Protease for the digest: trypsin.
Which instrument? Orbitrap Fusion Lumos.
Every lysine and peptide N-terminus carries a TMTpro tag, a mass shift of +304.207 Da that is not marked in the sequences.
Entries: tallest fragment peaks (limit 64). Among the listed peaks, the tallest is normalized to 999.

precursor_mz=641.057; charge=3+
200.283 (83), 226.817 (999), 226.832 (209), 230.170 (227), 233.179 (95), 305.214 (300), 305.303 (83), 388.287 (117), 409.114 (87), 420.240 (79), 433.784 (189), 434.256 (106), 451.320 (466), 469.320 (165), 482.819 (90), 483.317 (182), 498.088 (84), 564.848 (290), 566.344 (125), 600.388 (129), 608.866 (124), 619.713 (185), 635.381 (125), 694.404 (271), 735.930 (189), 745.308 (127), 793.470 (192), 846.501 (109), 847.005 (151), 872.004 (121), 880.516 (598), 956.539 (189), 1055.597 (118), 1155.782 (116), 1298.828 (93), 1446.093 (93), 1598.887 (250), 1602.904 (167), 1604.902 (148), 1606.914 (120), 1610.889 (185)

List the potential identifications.
- EKVYVQDK 0.99

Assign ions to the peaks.
y1: 451.320
intact tag: 305.214
b4 2+: 564.848
y3: 694.404
y4: 793.470
y5: 956.539
b2 2+: 433.784
b7 2+: 735.930
b3 2+: 483.317
y2: 566.344
p-NH3 3+: 635.381
y6: 1055.597
b1: 434.256

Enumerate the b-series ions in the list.
b1, b2, b3, b4 and b7.

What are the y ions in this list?
y1, y2, y3, y4, y5 and y6.

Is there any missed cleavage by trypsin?
1 found, after K2.

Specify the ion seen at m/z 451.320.
The signal at m/z 451.320 is annotated y1: the last residue (K), charge 1+.